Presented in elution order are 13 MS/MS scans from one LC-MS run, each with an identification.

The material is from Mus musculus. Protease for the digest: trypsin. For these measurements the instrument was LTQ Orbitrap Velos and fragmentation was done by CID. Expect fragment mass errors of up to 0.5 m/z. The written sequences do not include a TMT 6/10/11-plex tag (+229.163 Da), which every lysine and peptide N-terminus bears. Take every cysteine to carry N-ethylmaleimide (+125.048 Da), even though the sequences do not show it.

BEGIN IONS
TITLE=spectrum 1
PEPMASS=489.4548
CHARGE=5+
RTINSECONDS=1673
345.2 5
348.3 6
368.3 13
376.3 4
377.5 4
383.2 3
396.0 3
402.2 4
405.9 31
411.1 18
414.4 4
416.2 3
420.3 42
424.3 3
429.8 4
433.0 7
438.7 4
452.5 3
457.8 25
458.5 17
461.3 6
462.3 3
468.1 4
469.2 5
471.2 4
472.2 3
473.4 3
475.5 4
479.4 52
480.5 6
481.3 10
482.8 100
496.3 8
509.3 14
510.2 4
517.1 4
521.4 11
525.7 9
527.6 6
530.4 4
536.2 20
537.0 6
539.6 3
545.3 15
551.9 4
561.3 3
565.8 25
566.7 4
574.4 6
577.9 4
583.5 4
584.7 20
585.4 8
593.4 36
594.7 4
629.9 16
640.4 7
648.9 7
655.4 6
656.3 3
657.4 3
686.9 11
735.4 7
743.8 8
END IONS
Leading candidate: DCHHLGIQNNFDYKR [0.98]
Calculated mass: 2442.2268 Da | Protein match: Deoxynucleoside triphosphate triphosphohydrolase SAMHD1 (Samhd1, Q60710)
Ion assignments: {"405.9": "y4^2+", "479.4": "y5^2+", "593.4": "y7^2+", "345.2": "b1", "509.3": "b6^2+", "565.8": "b7^2+", "629.9": "b8^2+", "420.3": "b8^3+", "686.9": "b9^2+", "458.5": "b9^3+", "545.3": "a2 or b11^3+"}

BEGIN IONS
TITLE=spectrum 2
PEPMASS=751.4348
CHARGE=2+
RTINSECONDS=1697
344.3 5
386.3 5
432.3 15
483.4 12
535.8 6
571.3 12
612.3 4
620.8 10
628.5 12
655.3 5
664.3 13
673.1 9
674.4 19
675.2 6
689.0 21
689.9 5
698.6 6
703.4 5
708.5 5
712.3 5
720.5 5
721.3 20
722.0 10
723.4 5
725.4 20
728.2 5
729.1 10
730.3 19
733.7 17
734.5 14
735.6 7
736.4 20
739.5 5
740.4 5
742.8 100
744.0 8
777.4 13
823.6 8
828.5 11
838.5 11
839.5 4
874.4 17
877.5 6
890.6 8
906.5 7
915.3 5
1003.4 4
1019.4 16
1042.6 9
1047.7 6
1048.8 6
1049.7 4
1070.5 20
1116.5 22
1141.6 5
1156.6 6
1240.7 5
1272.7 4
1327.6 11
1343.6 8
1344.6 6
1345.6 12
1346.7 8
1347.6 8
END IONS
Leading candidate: RLEAELEAVSR [0.99]
Calculated mass: 1500.8463 Da
Ion assignments: {"432.3": "y4", "674.4": "y6", "874.4": "y8", "1003.4": "y9", "1116.5": "y10", "386.3": "b1", "628.5": "b3", "828.5": "b5", "1070.5": "b7", "1141.6": "b8", "571.3": "b8^2+", "1240.7": "b9", "620.8": "b9^2+", "1327.6": "b10", "1042.6": "a7", "742.8": "prec-H2O^2+", "675.2": "y6 isotope"}

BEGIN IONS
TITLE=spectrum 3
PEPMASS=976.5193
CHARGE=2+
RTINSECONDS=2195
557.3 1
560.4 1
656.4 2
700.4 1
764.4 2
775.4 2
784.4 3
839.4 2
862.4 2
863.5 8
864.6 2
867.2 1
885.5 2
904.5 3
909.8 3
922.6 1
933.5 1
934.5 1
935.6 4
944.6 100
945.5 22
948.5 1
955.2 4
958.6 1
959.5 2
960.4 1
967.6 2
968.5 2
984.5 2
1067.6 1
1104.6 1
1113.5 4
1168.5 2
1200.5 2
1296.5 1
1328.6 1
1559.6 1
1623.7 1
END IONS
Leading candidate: VCVQTVESGAM[+15.9949]TK [0.90]
Calculated mass: 1951.0160 Da | Protein match: Isocitrate dehydrogenase [NADP], mitochondrial (Idh2, P54071)
Ion assignments: {"839.4": "y6", "784.4": "b4", "885.5": "b5", "984.5": "b6", "1113.5": "b7", "1200.5": "b8", "1328.6": "b10"}

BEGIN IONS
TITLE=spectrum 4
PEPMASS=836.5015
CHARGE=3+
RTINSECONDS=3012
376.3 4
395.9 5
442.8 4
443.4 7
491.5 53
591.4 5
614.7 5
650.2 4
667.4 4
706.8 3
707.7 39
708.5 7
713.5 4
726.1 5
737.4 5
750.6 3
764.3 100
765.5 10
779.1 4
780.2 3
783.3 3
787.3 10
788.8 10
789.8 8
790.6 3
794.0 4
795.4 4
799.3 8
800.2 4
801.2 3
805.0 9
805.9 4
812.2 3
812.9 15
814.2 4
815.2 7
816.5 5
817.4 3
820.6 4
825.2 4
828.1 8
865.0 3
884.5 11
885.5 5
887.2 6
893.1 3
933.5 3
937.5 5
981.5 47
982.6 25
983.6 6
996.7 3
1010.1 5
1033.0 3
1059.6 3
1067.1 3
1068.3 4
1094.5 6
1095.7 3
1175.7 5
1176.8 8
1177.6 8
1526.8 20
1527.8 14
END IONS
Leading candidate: KGNIINEADIPPPVASGK [0.90]
Calculated mass: 2506.4728 Da | Protein match: Coiled-coil and C2 domain-containing protein 1A (Cc2d1a, Q8K1A6)
Ion assignments: {"376.3": "y1", "591.4": "y4", "787.3": "y6", "884.5": "y7", "442.8": "y7^2+", "981.5": "y8", "491.5": "y8^2+", "1094.5": "y9", "707.7": "b9^2+", "1526.8": "b10", "764.3": "b10^2+", "812.9": "b11^2+", "885.5": "y7 isotope", "982.6": "y8 isotope", "1095.7": "y9 isotope", "1527.8": "b10 isotope"}

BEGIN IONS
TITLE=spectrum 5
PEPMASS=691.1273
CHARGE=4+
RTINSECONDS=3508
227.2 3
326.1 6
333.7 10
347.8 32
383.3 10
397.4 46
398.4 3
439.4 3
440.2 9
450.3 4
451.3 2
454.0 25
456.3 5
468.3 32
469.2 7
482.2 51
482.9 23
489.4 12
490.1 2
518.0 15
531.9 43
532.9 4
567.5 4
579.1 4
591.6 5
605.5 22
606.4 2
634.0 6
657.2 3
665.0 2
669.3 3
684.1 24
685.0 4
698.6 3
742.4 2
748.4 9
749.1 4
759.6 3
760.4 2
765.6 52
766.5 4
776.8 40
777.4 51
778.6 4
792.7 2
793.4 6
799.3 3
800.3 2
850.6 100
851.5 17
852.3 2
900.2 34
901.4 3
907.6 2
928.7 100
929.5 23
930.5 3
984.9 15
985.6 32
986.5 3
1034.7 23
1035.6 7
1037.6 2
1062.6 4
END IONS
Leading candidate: THPEVIGVFGEPLKGYGEMSR [0.99]
Calculated mass: 2760.4675 Da | Protein match: Mitochondrial import inner membrane translocase subunit Tim21 (Timm21, Q8CCM6)
Ion assignments: {"742.4": "y6", "799.3": "y7", "684.1": "y10^2+", "748.4": "y11^2+", "776.8": "y12^2+", "850.6": "y13^2+", "900.2": "y14^2+", "928.7": "y15^2+", "984.9": "y16^2+", "1034.7": "y17^2+", "765.6": "y19^3+", "468.3": "b2", "347.8": "b4^2+", "793.4": "b5", "397.4": "b5^2+", "454.0": "b6^2+", "482.2": "b7^2+", "1062.6": "b8", "531.9": "b8^2+", "605.5": "b9^2+", "634.0": "b10^2+", "698.6": "b11^2+", "440.2": "a2", "469.2": "b2 isotope", "800.3": "y7 isotope"}

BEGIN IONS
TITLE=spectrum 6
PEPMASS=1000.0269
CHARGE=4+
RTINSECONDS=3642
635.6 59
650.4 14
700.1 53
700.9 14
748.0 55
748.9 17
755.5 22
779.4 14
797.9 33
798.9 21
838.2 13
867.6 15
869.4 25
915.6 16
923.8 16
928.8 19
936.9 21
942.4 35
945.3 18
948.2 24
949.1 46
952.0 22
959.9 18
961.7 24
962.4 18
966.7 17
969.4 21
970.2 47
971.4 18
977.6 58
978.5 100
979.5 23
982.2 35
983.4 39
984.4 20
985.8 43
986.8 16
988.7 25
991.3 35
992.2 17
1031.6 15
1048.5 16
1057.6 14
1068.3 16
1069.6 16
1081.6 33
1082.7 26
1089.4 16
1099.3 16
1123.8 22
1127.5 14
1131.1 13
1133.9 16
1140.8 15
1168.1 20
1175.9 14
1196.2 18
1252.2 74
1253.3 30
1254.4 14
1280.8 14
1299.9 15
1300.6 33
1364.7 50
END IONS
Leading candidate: SHTPNPASFMVPPSASTPANNPAPQPPSSGQVIQK [0.90]
Calculated mass: 3996.0569 Da | Protein match: PAN2-PAN3 deadenylation complex subunit Pan3 (Pan3, Q640Q5)
Ion assignments: {"988.7": "y7", "635.6": "y10^2+", "650.4": "b10^2+", "700.1": "b11^2+", "970.2": "b17^2+", "1168.1": "b21^2+", "1364.7": "b25^2+", "1057.6": "y8-H2O", "1300.6": "b24^2+ or y24^2+"}

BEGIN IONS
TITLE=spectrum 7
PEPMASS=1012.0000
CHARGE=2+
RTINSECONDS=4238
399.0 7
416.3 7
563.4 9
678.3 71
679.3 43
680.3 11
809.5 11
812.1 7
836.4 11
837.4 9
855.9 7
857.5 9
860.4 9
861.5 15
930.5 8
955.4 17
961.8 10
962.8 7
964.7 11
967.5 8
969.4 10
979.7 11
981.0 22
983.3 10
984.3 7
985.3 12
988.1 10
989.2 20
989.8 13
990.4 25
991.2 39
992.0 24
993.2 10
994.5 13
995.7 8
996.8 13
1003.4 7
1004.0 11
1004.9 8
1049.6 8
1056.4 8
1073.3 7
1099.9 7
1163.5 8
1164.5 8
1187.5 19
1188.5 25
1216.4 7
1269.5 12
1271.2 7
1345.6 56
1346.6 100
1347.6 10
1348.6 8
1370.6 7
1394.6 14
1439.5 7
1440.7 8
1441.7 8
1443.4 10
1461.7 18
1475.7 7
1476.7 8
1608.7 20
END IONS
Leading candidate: WFDGTPTEQSNWGLR [0.90]
Calculated mass: 2021.9798 Da | Protein match: Secretory phospholipase A2 receptor (Pla2r1, Q62028)
Ion assignments: {"860.4": "y7", "1187.5": "y10", "1345.6": "y12", "416.3": "b1", "563.4": "b2", "678.3": "b3", "836.4": "b5", "1163.5": "b8", "1475.7": "b11-NH3", "1476.7": "b11-NH3 isotope"}

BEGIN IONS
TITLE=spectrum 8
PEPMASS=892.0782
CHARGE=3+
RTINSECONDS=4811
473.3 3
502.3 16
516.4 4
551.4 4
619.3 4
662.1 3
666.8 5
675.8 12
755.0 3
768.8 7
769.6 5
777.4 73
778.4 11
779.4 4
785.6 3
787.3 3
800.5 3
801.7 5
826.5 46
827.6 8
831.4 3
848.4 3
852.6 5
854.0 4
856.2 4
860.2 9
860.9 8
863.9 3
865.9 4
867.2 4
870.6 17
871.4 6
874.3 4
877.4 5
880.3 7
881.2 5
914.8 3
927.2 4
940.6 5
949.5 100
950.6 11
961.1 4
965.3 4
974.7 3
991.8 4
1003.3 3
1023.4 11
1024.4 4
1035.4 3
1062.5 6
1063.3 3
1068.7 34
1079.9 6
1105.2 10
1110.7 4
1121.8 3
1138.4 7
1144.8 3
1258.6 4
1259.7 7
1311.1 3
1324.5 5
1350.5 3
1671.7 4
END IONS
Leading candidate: NGDRDTDFSLWDMDPETGAFR [0.90]
Calculated mass: 2673.1968 Da
Ion assignments: {"551.4": "y5", "777.4": "y7", "1023.4": "y9", "1138.4": "y10", "1324.5": "y11", "1671.7": "y14", "1079.9": "y18^2+", "516.4": "b3", "787.3": "b5", "502.3": "b7^2+", "619.3": "b9^2+", "1350.5": "b10", "675.8": "b10^2+", "768.8": "b11^2+", "826.5": "b12^2+", "949.5": "b14^2+", "1062.5": "b16^2+", "874.3": "y8-H2O", "870.6": "b6-H2O", "860.2": "a6", "778.4": "y7 isotope", "1024.4": "y9 isotope"}

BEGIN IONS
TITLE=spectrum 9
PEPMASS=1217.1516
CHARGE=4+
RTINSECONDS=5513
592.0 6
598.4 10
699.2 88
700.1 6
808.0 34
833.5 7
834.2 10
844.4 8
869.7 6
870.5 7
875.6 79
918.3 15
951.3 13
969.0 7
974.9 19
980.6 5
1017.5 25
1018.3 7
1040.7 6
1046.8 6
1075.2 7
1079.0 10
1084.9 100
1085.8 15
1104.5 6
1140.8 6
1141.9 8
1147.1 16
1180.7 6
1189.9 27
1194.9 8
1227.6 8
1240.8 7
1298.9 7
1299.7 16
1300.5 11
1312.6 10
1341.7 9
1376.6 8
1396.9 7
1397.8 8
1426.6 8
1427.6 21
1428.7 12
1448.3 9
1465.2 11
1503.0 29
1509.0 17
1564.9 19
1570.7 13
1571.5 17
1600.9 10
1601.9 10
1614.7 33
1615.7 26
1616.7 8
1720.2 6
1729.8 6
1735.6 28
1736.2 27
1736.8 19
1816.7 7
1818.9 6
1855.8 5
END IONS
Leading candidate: IALALNKVDGPDVALKDSDQVAQSDGEESPAAEEQLLGER [0.90]
Calculated mass: 4864.5551 Da | Protein match: Protein transport protein Sec31A (Sec31a, Q3UPL0)
Ion assignments: {"844.4": "y7", "1299.7": "y12", "1614.7": "y15", "808.0": "y15^2+", "1729.8": "y16", "1816.7": "y17", "1600.9": "y28^2+", "1735.6": "y31^2+", "598.4": "b4", "592.0": "b7^2+", "1396.9": "b9", "699.2": "b9^2+", "833.5": "b12^2+", "1312.6": "b19^2+", "1376.6": "b20^2+", "1017.5": "b23^3+", "1084.9": "b25^3+", "918.3": "b14^2+ or b20^3+", "974.9": "b22^3+ or b15^2+", "1341.7": "b33^3+ or y34-H2O^3+", "1300.5": "y12 isotope", "1397.8": "b9 isotope", "1615.7": "y15 isotope"}

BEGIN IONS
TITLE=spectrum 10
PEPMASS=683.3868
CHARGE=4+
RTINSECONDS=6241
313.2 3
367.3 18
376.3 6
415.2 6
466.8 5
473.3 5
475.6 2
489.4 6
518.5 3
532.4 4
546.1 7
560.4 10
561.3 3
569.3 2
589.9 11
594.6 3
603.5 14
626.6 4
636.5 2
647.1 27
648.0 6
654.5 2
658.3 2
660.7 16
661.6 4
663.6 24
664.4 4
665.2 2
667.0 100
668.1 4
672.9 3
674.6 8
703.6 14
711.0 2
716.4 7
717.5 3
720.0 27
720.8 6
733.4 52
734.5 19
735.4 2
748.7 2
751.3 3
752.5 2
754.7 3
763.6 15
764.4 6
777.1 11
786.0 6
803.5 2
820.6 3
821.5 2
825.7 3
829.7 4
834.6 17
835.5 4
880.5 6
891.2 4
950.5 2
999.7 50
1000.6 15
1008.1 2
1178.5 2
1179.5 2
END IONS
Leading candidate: ANPGFSM[+15.9949]LDFLSDKPFIK [0.99]
Calculated mass: 2729.5071 Da | Protein match: Adipocyte plasma membrane-associated protein (Apmap, Q9D7N9)
Ion assignments: {"376.3": "y1", "489.4": "y2", "636.5": "y3", "733.4": "y4", "367.3": "y4^2+", "603.5": "y6^2+", "647.1": "y7^2+", "703.6": "y8^2+", "777.1": "y9^2+", "834.6": "y10^2+", "891.2": "y11^2+", "1008.1": "y13^2+", "415.2": "b2", "569.3": "b4", "716.4": "b5", "803.5": "b6", "950.5": "b7", "589.9": "b9^2+", "663.6": "b10^2+", "720.0": "b11^2+", "763.6": "b12^2+", "999.7": "b14^2+", "717.5": "b5 isotope", "734.5": "y4 isotope"}

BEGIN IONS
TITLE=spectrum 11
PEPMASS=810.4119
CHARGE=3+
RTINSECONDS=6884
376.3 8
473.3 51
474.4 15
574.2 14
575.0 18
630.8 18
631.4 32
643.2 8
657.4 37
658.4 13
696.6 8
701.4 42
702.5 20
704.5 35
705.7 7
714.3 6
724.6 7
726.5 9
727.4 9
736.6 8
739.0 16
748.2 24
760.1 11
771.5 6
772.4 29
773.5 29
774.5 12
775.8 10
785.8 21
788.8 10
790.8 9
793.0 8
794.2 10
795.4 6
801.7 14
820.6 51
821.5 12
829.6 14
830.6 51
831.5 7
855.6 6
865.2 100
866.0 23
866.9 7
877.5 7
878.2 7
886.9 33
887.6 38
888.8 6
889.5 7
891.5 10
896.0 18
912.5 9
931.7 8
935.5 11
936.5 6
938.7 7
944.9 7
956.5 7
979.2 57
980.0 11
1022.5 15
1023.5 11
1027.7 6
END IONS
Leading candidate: GDPQVYEELFSYACPK [0.90]
Calculated mass: 2428.2026 Da | Protein match: Eukaryotic translation initiation factor 3 subunit L (Eif3l, Q8QZY1)
Ion assignments: {"376.3": "y1", "473.3": "y2", "701.4": "y3", "772.4": "y4", "935.5": "y5", "1022.5": "y6", "726.5": "b5", "889.5": "b6", "574.2": "b8^2+", "630.8": "b9^2+", "704.5": "b10^2+", "748.2": "b11^2+", "829.6": "b12^2+", "865.2": "b13^2+", "979.2": "b14^2+", "1027.7": "b15^2+", "739.0": "b11-H2O^2+", "820.6": "b12-H2O^2+", "474.4": "y2 isotope", "702.5": "y3 isotope", "936.5": "y5 isotope", "1023.5": "y6 isotope"}

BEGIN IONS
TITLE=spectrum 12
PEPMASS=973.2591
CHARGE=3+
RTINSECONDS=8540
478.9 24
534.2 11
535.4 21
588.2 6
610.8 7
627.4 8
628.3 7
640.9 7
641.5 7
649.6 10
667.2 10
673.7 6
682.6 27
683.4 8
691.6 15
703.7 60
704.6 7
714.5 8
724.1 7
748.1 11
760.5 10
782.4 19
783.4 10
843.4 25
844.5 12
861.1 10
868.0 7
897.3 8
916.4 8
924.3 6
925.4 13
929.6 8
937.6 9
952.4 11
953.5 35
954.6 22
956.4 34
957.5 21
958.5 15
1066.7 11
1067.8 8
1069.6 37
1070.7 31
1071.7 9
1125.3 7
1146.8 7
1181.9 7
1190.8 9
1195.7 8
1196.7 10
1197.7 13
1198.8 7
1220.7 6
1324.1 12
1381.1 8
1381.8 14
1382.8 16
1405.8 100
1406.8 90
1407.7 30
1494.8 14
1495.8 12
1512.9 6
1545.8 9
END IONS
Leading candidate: LNVASELIQTTIPLELPQVKPR [0.99]
Calculated mass: 2916.7418 Da | Protein match: Cell death regulator Aven (Aven, Q9D9K3)
Ion assignments: {"953.5": "y6", "1066.7": "y7", "1195.7": "y8", "1405.8": "y10", "703.7": "y10^2+", "861.1": "y13^2+", "925.4": "y14^2+", "1181.9": "y19^2+", "627.4": "b4", "714.5": "b5", "843.4": "b6", "956.4": "b7", "1069.6": "b8", "535.4": "b8^2+", "1197.7": "b9", "1512.9": "b12", "1324.1": "b20^2+", "748.1": "b12-H2O^2+", "844.5": "b6 isotope", "954.6": "y6 isotope", "957.5": "b7 isotope", "1067.8": "y7 isotope", "1070.7": "b8 isotope", "1198.8": "b9 isotope", "1406.8": "y10 isotope"}

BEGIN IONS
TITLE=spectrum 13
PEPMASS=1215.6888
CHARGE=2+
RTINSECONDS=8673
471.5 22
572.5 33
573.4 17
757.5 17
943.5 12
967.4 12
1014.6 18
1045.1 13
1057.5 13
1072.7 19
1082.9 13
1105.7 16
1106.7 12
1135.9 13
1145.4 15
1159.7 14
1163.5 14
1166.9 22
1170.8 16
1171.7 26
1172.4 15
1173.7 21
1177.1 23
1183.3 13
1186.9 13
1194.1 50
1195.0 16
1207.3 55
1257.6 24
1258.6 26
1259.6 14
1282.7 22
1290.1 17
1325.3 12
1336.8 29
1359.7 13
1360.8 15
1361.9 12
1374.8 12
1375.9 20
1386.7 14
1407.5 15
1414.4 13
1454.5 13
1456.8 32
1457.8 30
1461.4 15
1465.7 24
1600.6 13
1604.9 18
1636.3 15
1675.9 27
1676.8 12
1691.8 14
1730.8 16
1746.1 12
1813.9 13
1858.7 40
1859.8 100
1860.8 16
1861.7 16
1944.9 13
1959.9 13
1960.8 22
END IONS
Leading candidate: LQTPASFAQSVQELTIALQR [0.90]
Calculated mass: 2429.3481 Da | Protein match: Roquin-1 (Rc3h1, Q4VGL6)
Ion assignments: {"943.5": "y8", "1170.8": "y10", "1257.6": "y11", "1456.8": "y13", "1858.7": "y17", "1959.9": "y18", "471.5": "b2", "572.5": "b3", "1173.7": "b9", "1359.7": "b11", "1813.9": "b15-NH3", "1457.8": "y13 isotope"}